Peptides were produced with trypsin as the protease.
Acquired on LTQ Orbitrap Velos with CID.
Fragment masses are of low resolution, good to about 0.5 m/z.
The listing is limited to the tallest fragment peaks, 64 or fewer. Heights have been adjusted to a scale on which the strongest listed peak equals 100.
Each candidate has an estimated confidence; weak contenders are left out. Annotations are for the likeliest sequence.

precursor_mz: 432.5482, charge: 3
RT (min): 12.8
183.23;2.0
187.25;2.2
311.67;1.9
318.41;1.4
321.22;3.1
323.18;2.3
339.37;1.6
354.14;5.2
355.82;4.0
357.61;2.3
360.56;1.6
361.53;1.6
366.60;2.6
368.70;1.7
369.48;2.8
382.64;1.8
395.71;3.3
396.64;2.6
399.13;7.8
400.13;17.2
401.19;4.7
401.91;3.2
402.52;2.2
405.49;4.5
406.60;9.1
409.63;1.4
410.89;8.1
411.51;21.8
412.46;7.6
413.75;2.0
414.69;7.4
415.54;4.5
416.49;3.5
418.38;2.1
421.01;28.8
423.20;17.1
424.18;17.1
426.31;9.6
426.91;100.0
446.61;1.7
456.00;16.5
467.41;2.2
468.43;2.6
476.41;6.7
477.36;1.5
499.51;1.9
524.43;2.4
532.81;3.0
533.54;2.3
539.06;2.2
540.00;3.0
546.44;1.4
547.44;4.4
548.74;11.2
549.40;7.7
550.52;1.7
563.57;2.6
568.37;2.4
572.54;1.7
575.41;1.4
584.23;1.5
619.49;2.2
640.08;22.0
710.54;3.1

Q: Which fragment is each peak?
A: 355.82 is y(6)++ | 406.60 is y(7)++ | 410.89 is b(8)++ | 426.91 is parent-H2O+++ | 456.00 is y(8)++ | 547.44 is y(5) | 548.74 is y(10)++

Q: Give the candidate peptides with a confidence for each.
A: QAGEVTYADAHK[Label:13C(6)] - confident

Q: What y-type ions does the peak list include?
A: y5, y6, y7, y8 and y10.